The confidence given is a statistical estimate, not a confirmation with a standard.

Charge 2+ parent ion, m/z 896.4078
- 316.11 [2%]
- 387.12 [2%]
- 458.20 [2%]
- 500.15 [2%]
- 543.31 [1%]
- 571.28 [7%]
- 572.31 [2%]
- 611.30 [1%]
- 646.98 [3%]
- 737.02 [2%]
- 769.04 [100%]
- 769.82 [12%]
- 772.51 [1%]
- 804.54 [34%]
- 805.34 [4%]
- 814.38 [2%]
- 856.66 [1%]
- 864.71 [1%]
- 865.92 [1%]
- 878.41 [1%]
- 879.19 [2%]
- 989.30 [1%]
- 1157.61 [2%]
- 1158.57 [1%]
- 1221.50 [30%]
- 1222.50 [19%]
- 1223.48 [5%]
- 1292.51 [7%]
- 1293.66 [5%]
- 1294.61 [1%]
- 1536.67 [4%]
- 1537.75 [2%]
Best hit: AIAPFAPYM[+15.9949]SEEMYR [75%] or AIAPFAPYMSEEM[+15.9949]YR [15%]
The fragments leave the site open.
Protein's organism: Clostridioides difficile; Measured neutral mass: 1790.801 Da
Assignments (top candidate): 769.04 (y12^2), 804.54 (y13^2), 1221.50 (y9), 1222.50 (y9 13C), 1292.51 (y10), 571.28 (b6), 1293.66 (y10 13C), 1536.67 (y12), 646.98 (y10^2), 1537.75 (y12 13C), 572.31 (b6 13C), 814.38 (y6)

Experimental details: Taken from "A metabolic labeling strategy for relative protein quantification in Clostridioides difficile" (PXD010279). Organism of origin: Clostridioides difficile 630. Recorded for this sample: strain: 630Δerm; material: cells; extract: cytosolic protein fraction; medium: brain heart infusion (BHI) complex medium; time: late exponential phase; internal standard: 15N-labelled cells grown on 15N-CDCM. The digestion used trypsin. Spectra were acquired by CID fragmentation; the instrument was LTQ Orbitrap Velos. Low-resolution MS/MS; allow 0.5 m/z on fragment masses.